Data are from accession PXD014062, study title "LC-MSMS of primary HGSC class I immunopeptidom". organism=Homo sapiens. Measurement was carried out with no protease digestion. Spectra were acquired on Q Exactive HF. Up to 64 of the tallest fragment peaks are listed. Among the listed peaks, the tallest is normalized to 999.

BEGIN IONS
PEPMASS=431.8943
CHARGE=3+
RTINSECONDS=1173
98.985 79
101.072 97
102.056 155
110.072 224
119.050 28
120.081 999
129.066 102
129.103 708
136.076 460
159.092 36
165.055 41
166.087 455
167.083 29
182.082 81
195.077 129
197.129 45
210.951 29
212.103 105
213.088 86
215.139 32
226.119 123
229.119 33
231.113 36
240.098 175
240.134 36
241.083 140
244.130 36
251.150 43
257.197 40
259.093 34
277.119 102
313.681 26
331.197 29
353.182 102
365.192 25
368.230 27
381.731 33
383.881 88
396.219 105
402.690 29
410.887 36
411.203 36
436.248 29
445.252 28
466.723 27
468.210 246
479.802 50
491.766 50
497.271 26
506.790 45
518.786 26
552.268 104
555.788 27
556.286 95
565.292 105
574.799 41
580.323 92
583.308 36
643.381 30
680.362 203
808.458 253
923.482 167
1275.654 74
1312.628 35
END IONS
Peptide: QELDKKKEEF
Probability correct: 99%
Mods: none
Formula: C57H92N14O20
Monoisotopic mass: 1292.6612 Da
Cleavages seen: 7 of 9
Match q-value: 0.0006
Protein: Protein ERGIC-53 (LMAN1, P49257)
Protein positions: 298-307
Taxon: Homo sapiens
Peak annotations: 101.072 a1, 102.056 E immonium, 120.081 F immonium, 166.087 y1, 229.119 int. LD, 240.098 b2-H2O, 241.083 b2-NH3, 244.130 int. DK, 257.197 int. KK, 259.093 int. EE, 277.119 y2-H2O, 353.182 b3-H2O, 396.219 y6-NH3^2+, 468.210 b4-H2O, 491.766 b8-NH3^2+, 518.786 y8^2+, 552.268 y4, 556.286 b9-NH3^2+, 574.799 y9-NH3^2+, 583.308 y9^2+, 680.362 y5, 808.458 y6, 923.482 y7